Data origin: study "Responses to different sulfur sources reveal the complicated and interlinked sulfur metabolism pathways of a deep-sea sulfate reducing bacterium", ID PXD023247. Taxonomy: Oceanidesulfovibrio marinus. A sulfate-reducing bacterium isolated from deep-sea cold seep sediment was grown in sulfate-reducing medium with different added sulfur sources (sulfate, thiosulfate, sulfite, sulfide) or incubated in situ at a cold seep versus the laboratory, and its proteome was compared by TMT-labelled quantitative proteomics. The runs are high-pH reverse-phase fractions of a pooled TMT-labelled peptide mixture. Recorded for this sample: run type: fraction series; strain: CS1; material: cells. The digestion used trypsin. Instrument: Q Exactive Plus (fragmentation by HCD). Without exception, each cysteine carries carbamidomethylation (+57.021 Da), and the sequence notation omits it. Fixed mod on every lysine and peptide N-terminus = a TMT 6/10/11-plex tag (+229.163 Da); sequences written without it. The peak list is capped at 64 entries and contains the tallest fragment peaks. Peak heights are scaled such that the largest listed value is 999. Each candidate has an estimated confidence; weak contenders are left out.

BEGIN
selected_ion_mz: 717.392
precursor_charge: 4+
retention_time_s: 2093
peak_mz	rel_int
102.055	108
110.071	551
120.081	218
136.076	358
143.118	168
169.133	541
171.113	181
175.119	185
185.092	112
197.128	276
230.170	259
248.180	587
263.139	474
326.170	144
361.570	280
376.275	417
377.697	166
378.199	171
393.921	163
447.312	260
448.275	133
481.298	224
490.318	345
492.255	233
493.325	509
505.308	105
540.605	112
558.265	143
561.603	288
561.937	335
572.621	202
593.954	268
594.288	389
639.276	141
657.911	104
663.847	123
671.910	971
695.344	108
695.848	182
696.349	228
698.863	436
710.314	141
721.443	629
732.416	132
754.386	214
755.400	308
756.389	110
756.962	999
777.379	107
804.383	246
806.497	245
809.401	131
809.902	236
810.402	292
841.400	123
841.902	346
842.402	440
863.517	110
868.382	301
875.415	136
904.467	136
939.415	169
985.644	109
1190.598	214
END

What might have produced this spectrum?
STKPLPPYVAVNTTAGTASEM(ox)TR
ID confidence: 0.99
Next best: n/a

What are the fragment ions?
imm E: 102.055
imm Y: 136.076
y1: 175.119
tag ion: 230.170
b5^2: 493.325
y5: 639.276
b8^2: 671.910
y6: 710.314
b9^2: 721.443
b10^2: 756.962
y8-64: 804.383
b11^2: 806.497
b12^2: 863.517
y8: 868.382
y9-64: 875.415
y9: 939.415
b5: 985.644

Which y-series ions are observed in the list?
y1, y5, y6, y8 and y9.